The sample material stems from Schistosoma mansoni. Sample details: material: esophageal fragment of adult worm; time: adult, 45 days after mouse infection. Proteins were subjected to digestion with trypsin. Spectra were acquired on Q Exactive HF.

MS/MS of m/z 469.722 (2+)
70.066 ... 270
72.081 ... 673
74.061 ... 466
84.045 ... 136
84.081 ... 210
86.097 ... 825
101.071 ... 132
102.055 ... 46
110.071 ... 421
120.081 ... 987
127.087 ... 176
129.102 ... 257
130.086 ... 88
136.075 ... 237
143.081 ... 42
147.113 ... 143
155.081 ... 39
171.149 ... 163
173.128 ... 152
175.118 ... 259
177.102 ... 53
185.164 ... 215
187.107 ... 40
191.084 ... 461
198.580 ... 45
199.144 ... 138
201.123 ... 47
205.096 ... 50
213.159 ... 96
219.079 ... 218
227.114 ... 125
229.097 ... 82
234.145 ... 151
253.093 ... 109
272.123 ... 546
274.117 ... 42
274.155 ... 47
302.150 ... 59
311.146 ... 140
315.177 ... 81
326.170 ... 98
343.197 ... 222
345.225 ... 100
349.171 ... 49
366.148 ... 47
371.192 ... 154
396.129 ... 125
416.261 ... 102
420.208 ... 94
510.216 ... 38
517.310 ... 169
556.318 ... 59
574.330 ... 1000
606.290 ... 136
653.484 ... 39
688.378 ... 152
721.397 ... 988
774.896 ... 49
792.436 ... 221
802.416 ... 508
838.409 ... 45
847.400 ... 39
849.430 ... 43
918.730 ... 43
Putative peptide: FGQWADSK (fairly confident, 90%)
Modified residues: none | Elemental formula: C43H59N11O13 | Share of listed intensity explained: 19% | Protein match: Putative homer (A0A3Q0KDV8) | Position in protein: 78-85 | Protein's organism: Schistosoma mansoni | Order not fixed by the main ion series: F1-G2
Fragment matches:
70.066 ... 270 = n/a
72.081 ... 673 = n/a
74.061 ... 466 = n/a
84.045 ... 136 = Imm-Q-NH3
84.081 ... 210 = Imm-K-NH3
86.097 ... 825 = n/a
101.071 ... 132 = Imm-Q
102.055 ... 46 = n/a
110.071 ... 421 = n/a
120.081 ... 987 = Imm-F
127.087 ... 176 = n/a
129.102 ... 257 = y1-H2O
130.086 ... 88 = y1-NH3
136.075 ... 237 = n/a
143.081 ... 42 = n/a
147.113 ... 143 = y1
155.081 ... 39 = n/a
171.149 ... 163 = n/a
173.128 ... 152 = n/a
175.118 ... 259 = n/a
177.102 ... 53 = a2
185.164 ... 215 = n/a
187.107 ... 40 = n/a
191.084 ... 461 = n/a
198.580 ... 45 = n/a
199.144 ... 138 = n/a
201.123 ... 47 = n/a
205.096 ... 50 = b2
213.159 ... 96 = n/a
219.079 ... 218 = n/a
227.114 ... 125 = n/a
229.097 ... 82 = n/a
234.145 ... 151 = y2
253.093 ... 109 = n/a
272.123 ... 546 = n/a
274.117 ... 42 = n/a
274.155 ... 47 = n/a
302.150 ... 59 = n/a
311.146 ... 140 = n/a
315.177 ... 81 = n/a
326.170 ... 98 = n/a
343.197 ... 222 = n/a
345.225 ... 100 = n/a
349.171 ... 49 = y3
366.148 ... 47 = n/a
371.192 ... 154 = n/a
396.129 ... 125 = n/a
416.261 ... 102 = n/a
420.208 ... 94 = y4
510.216 ... 38 = n/a
517.310 ... 169 = n/a
556.318 ... 59 = n/a
574.330 ... 1000 = n/a
606.290 ... 136 = y5
653.484 ... 39 = n/a
688.378 ... 152 = n/a
721.397 ... 988 = n/a
774.896 ... 49 = n/a
792.436 ... 221 = n/a
802.416 ... 508 = n/a
838.409 ... 45 = n/a
847.400 ... 39 = n/a
849.430 ... 43 = n/a
918.730 ... 43 = n/a
Probable second peptide in the scan: M(+15.99)AFGTAGLR [z=2] - y1 (175.118) | b2 (219.079) | y3 (345.225) | b3 (366.148) | y4 (416.261) | y5 (517.310) | y6 (574.330) | y7 (721.397) | y8 (792.436)